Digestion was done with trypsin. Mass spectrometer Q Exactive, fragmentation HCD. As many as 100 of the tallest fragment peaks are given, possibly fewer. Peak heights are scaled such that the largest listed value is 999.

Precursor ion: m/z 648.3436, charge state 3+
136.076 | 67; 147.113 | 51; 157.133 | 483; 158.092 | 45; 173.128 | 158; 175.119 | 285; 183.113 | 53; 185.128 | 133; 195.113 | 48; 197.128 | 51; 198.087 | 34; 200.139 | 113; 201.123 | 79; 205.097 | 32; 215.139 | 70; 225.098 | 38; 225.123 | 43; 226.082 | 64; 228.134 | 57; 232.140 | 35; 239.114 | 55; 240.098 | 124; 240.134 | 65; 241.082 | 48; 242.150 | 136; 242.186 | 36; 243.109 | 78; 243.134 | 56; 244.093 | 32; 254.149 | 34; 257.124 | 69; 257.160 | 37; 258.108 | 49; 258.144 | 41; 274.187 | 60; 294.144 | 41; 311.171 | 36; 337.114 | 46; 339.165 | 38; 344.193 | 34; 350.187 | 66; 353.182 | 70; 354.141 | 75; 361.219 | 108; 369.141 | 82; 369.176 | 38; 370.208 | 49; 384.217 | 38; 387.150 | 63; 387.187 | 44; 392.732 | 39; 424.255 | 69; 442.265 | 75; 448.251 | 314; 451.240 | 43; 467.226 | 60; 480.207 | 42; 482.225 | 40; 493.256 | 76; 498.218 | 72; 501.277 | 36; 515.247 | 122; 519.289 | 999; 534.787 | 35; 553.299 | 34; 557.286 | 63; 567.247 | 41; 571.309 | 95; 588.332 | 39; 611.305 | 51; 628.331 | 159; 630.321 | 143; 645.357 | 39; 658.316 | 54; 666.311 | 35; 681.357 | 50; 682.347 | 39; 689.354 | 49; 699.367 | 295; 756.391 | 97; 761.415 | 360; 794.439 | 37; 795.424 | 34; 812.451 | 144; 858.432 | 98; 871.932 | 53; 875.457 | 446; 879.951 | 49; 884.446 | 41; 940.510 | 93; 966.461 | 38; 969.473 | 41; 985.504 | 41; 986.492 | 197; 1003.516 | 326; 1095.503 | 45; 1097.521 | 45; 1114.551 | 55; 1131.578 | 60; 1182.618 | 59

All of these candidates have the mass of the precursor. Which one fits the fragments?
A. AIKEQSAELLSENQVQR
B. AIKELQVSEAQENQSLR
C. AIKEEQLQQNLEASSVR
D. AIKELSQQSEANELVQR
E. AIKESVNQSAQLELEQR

C
Totals of matched b and y ions: 4 for A, 4 for B, 19 for C, 4 for D and 4 for E.

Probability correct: 99%
Peak labels: 157.13 [a2], 158.09 [y1-NH3], 175.12 [y1], 185.13 [b2], 200.14 [internal-NL-CO], 215.14 [internal-LE-CO], 225.12 [internal-LE-H2O], 228.13 [internal-NL], 240.10 [internal-EQ-H2O], 240.13 [internal-KE-H2O], 242.15 [internal-QL], 242.19 [internal-IK], 243.11 [internal-QN], 243.13 [internal-LE], 257.12 [internal-QQ], 257.16 [y2-NH3], 258.11 [internal-EQ], 258.14 [internal-KE], 274.19 [y2], 344.19 [y3-NH3], 350.19 [b6(2+)], 361.22 [y3], 369.14 [internal-EEQ-H2O], 369.18 [internal-KEE-H2O], 370.21 [internal-QLQ], 387.15 [internal-EEQ], 387.19 [internal-KEE], 424.26 [b4-H2O], 442.27 [b4], 448.25 [y4], 493.26 [y9-H2O(2+)], 501.28 [y5-H2O], 515.25 [internal-KEEQ], 519.29 [y5], 534.79 [b9(2+)], 553.30 [b5-H2O], 557.29 [y10-H2O(2+)], 571.31 [b5], 630.32 [y6-H2O], 681.36 [b6-H2O], 682.35 [b6-NH3], 699.37 [b6], 761.42 [y7], 794.44 [b7-H2O], 795.42 [b7-NH3], 812.45 [b7], 858.43 [y8-NH3], 875.46 [y8], 879.95 [y15(2+)], 940.51 [b8], 985.50 [y9-H2O], 986.49 [y9-NH3], 1003.52 [y9], 1114.55 [y10-NH3], 1131.58 [y10], 1182.62 [b10]